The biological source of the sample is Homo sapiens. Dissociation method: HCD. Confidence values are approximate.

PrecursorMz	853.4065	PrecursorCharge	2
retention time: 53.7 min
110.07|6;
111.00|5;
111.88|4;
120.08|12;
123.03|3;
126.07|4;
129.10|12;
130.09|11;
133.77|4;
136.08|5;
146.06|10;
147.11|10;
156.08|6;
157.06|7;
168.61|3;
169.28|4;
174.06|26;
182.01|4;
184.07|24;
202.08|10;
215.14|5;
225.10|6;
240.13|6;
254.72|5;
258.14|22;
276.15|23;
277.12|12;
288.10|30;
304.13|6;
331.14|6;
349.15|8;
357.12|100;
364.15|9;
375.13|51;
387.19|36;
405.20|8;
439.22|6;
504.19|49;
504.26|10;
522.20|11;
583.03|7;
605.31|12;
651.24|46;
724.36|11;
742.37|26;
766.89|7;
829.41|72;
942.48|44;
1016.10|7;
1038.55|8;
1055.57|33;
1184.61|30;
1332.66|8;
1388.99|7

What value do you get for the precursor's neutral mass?
1704.798 Da, calculated as (m/z − 1.00728) × 2.

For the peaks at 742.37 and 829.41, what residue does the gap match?
The difference is 87.04, which corresponds to serine (S), residue mass 87.03.

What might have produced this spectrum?
[Acetyl]-MNSFELLSHTVEEK
Confidence in the match: 99%
Next best: none

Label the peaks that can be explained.
147.11 y1+, 276.15 y2+, 405.20 y3+, 504.26 y4+, 605.31 y5+, 742.37 y6+, 829.41 y7+, 942.48 y8+, 1055.57 y9+, 1184.61 y10+, 766.89 y13++, 174.06 b1+, 288.10 b2+, 375.13 b3+, 522.20 b4+, 651.24 b5+, 129.10 y1-H2O+, 130.09 y1-NH3+, 258.14 y2-H2O+, 387.19 y3-H2O+, 724.36 y6-H2O+, 1038.55 y9-NH3+, 357.12 b3-H2O+, 504.19 b4-H2O+, 146.06 a1+, 184.07 internal NS-H2O, 202.08 internal NS, 225.10 internal SH, 277.12 internal FE, 331.14 internal NSF-H2O, 349.15 internal NSF, 364.15 internal SFE, 110.07 Imm-H, 120.08 Imm-F